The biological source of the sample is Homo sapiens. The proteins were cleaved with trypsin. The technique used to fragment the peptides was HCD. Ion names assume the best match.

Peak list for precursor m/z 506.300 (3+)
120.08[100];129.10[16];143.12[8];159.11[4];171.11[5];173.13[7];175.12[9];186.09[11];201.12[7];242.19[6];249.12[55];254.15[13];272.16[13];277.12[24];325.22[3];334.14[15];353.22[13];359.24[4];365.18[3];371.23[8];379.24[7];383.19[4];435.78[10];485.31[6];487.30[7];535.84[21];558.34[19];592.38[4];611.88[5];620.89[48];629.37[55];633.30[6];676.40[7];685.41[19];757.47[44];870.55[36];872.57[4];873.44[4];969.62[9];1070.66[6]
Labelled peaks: 120.08 F immonium, 143.12 int(GL-CO), 171.11 int(GL), 173.13 int(TV-CO), 175.12 y1, 201.12 int(TV), 242.19 int(LK), 249.12 a2, 254.15 int(GLT-H2O), 272.16 int(GLT), 277.12 b2, 334.14 b3, 359.24 y3, 371.23 int(GLTV), 379.24 y7++, 435.78 y8++, 485.31 y9++, 487.30 y4, 535.84 y10++, 558.34 y5, 592.38 y11++, 611.88 y12-H2O++, 620.89 y12++, 629.37 y6, 676.40 y13-H2O++, 685.41 y13++, 757.47 y7, 870.55 y8, 969.62 y9, 1070.66 y10
Top hit: FEGLTVLKAAQLAR
Assignment confidence: 99%
Elemental formula: C69H117N19O19
Explained intensity: 89%
Bond coverage: 12 of 13
Taxon: Homo sapiens
Observed mass: 1515.878 Da
Order not fixed by the main ion series: L12-A13